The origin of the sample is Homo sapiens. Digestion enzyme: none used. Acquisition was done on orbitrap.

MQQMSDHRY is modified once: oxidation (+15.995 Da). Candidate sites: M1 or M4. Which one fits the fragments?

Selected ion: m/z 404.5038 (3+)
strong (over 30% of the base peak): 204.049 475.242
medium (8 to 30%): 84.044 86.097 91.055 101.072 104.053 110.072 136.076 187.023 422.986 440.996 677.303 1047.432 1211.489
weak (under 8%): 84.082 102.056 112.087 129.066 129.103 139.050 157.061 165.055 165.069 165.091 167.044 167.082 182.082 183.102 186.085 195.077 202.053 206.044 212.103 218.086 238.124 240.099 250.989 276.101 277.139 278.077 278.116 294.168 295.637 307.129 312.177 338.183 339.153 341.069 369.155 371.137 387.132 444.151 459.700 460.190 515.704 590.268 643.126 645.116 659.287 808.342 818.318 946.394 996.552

Placement on M1 fits b2+ at 276.101 and y6+ at 808.342; placement on M4 does not. Localized to M1: M[Oxidation]QQMSDHRY.

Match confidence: very strong, 99%
Annotated peaks: 182.08 is y1+ | 338.18 is y2+ | 475.24 is y3+ | 238.12 is y3++ | 590.27 is y4+ | 295.64 is y4++ | 677.30 is y5+ | 339.15 is y5++ | 808.34 is y6+ | 276.10 is b2+ | 659.29 is y5-H2O+ | 459.70 is y7-H2O++ | 460.19 is y7-NH3++ | 1047.43 is y8-NH3+ | 212.10 is b2-CH4SO+ | 387.13 is b3-NH3+ | 1211.49 is precursor+ | 84.04 is immonium Q-NH3 | 101.07 is immonium Q | 104.05 is immonium M | 110.07 is immonium H | 112.09 is immonium R-NH3 | 136.08 is immonium Y